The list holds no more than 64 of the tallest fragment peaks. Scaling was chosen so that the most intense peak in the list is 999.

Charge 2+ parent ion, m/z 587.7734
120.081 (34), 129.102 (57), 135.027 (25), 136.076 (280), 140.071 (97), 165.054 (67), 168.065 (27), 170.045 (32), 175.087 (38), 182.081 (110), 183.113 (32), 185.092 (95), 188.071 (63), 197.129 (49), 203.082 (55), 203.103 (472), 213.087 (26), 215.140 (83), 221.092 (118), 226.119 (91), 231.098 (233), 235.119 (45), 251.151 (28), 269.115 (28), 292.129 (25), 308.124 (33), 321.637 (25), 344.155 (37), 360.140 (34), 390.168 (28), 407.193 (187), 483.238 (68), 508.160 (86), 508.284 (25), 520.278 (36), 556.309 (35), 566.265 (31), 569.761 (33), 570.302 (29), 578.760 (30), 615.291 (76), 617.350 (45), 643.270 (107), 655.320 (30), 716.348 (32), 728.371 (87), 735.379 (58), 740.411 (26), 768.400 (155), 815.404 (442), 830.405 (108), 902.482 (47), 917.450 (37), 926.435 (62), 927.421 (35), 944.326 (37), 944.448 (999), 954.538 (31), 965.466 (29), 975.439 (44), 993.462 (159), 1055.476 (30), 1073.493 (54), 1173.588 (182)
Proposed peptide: TEESLRNYY
Estimated confidence: 99%
Chemical formula: C51H75N13O19; Calculated mass: 1173.5302 Da; Mass error: +1.7 ppm; Explained intensity: 60%; Source protein: Heterogeneous nuclear ribonucleoproteins A2/B1 (HNRNPA2B1, P22626); Organism: Homo sapiens; Precursor neutral mass: 1173.532 Da
What each peak is:
| m/z | ion |
|---|---|
| 136.076 | imm Y |
| 182.081 | y(1) |
| 203.103 | a(2) |
| 213.087 | b(2)-18 |
| 231.098 | b(2) |
| 360.140 | b(3) |
| 407.193 | b(7)-17^2 |
| 578.760 | precursor-18^2 |
| 615.291 | y(4) |
| 716.348 | b(6) |
| 728.371 | y(5) |
| 815.404 | y(6) |
| 830.405 | b(7) |
| 926.435 | y(7)-18 |
| 927.421 | y(7)-17 |
| 944.448 | y(7) |
| 965.466 | a(8) |
| 993.462 | b(8) |
| 1055.476 | y(8)-18 |
| 1073.493 | y(8) |

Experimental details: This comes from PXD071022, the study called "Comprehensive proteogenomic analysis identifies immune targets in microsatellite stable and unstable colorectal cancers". Organism of origin: Homo sapiens. Sample details: material: primary tumor tissue (large intestine); clinical group: colorectal adenocarcinoma; extract: HLA class I peptides (W6/32 immunoprecipitation). No protease was added before measurement. Instrument for these spectra: Orbitrap Ascend.